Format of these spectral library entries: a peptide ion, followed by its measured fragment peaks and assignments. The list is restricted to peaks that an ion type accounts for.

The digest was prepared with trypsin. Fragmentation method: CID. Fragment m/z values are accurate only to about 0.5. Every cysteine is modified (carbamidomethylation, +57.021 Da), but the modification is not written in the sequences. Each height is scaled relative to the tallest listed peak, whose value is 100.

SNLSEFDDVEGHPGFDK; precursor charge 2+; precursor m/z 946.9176
563.24 100 y(5)+
564.27 16 y(5)+ M+1
757.28 52 y(7)+
758.15 18 y(7)+ M+1
789.94 38 y(14)++
846.55 40 y(15)++
886.39 33 y(8)+
937.95 29 precursor-H2O++
985.38 38 y(9)+
1100.52 37 y(10)+
1118.50 13 b(10)-H2O+
1136.58 11 b(10)+
1215.50 31 y(11)+
1216.64 13 y(11)+ M+1
1302.52 19 a(12)+
1313.48 11 b(12)-NH3+
1330.52 91 b(12)+
1331.52 51 b(12)+ M+1
1362.57 38 y(12)+
1363.66 21 y(12)+ M+1
1491.65 16 y(13)+
1578.61 15 y(14)+
How sure: firm, 99%

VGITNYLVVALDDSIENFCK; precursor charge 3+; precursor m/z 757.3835
454.13 22 y(3)+
568.14 38 y(4)+
572.21 22 b(11)++
631.25 21 b(6)-NH3+
697.30 100 y(5)+
698.26 39 y(5)+ M+1
810.34 36 y(6)+
811.45 21 y(6)+ M+1
860.43 78 b(8)+
861.38 20 b(8)+ M+1
959.51 100 b(9)+
960.45 34 b(9)+ M+1
982.36 38 b(18)++
1012.47 21 y(8)+
1030.58 65 b(10)+
1062.94 34 b(19)++
1127.50 41 y(9)+
1143.61 28 b(11)+
How sure: firm, 99%